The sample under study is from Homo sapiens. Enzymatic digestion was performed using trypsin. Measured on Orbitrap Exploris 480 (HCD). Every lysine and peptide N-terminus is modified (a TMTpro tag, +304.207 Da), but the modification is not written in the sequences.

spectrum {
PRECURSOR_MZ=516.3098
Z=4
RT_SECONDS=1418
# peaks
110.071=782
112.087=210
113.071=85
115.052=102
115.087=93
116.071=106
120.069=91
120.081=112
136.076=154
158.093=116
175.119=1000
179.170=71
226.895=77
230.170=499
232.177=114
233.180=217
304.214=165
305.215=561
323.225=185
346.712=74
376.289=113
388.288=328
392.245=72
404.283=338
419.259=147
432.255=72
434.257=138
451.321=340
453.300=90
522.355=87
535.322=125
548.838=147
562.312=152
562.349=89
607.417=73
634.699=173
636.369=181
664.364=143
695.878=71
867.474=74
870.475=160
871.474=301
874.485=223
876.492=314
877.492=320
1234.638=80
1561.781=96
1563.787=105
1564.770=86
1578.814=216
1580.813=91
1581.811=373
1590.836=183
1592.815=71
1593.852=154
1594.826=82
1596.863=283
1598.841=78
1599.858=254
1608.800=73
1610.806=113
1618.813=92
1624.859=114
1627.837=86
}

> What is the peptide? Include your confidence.
VMEKETEKR
Assignment confidence: high

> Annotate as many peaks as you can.
112.09 = imm(R-17), 158.09 = y1-17, 175.12 = y1, 304.21 = y2^2+, 305.22 = intact tag, 376.29 = a1, 404.28 = b1, 419.26 = y4^2+, 535.32 = b2, 548.84 = b4^2+, 607.42 = y2, 636.37 = a3, 664.36 = b3

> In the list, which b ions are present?
b1, b2, b3 and b4.

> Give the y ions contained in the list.
y1, y2 and y4.